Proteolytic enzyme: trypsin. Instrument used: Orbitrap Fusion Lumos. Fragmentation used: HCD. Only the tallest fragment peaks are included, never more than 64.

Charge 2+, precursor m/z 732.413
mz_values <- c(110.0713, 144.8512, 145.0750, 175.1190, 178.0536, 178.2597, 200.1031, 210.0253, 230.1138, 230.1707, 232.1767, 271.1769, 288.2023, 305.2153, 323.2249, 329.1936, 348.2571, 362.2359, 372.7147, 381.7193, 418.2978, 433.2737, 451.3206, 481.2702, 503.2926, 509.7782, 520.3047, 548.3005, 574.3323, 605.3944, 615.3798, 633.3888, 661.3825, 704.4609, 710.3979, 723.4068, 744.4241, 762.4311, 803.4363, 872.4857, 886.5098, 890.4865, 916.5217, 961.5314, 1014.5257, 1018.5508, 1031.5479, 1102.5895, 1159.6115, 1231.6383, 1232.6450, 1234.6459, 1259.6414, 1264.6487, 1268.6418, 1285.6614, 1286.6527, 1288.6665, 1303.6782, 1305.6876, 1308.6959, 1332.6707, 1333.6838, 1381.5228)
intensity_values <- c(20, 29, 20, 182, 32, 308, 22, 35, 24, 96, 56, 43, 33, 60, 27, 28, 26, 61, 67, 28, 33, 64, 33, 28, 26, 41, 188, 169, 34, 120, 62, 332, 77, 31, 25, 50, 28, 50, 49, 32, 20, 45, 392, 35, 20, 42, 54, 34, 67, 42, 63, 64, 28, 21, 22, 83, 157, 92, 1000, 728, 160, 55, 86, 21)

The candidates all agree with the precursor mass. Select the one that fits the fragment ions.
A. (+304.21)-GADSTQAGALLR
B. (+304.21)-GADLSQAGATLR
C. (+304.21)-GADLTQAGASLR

C, that is, (+304.21)-GADLTQAGASLR.

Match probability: 99%
Explained peaks: 916.5217 = y9; 633.3888 = a4; 520.3047 = a3; 175.1190 = y1; 548.3005 = b3; 661.3825 = b4; 433.2737 = b2; 362.2359 = b1; 305.2153 = tag ion; 1031.5479 = y10; 762.4311 = b5; 723.4068 = p-H2O++; 803.4363 = y8; 890.4865 = b6; 271.1769 = y2-NH3; 1018.5508 = b8; 961.5314 = b7; 1102.5895 = y11; 574.3323 = y6; 288.2023 = y2; 872.4857 = b6-H2O; 744.4241 = b5-H2O; 503.2926 = y5; 200.1031 = internal AGA; 1014.5257 = y10-NH3